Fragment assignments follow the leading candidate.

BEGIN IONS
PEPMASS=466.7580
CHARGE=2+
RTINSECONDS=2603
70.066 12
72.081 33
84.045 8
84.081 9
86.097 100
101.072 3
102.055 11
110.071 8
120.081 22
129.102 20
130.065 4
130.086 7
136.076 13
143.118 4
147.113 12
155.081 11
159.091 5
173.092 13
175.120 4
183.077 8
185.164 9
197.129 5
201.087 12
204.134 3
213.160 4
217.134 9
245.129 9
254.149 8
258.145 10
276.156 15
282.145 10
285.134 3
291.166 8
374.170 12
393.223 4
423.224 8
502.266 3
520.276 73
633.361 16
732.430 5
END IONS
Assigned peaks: 70.066 is imm(P), 72.081 is imm(V), 84.045 is imm(E-H2O), 84.081 is imm(K-NH3), 86.097 is imm(L/I), 102.055 is a1, 120.081 is imm(F), 129.102 is y1-H2O, 130.086 is y1-NH3, 147.113 is y1, 173.092 is a2, 183.077 is b2-H2O, 185.164 is internal-VL-CO, 201.087 is b2, 213.160 is internal-VL, 217.134 is internal-PF-CO, 245.129 is internal-PF, 258.145 is y2-H2O, 276.156 is y2, 282.145 is b3-H2O, 374.170 is internal-PFE, 423.224 is y3, 502.266 is y4-H2O, 520.276 is y4, 633.361 is y5, 732.430 is y6
Assignment: EAVLPFEK
Probability correct: 99%
Chemical formula: C44H69N9O13
Mass error: -0.0 ppm
Intensity explained: 85%
Backbone bonds with an ion: 6 of 7
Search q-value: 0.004
Residues whose order the peaks leave open: E1-A2

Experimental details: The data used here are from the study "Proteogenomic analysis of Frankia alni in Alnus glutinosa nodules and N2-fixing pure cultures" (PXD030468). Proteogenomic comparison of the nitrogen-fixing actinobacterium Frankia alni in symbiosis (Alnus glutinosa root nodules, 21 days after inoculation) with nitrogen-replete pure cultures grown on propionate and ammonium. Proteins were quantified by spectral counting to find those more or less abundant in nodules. Recorded for this sample: organism: Frankia alni; strain: ACN14a. Enzyme used for proteolysis: trypsin. Measurements were performed with Q Exactive HF as the instrument.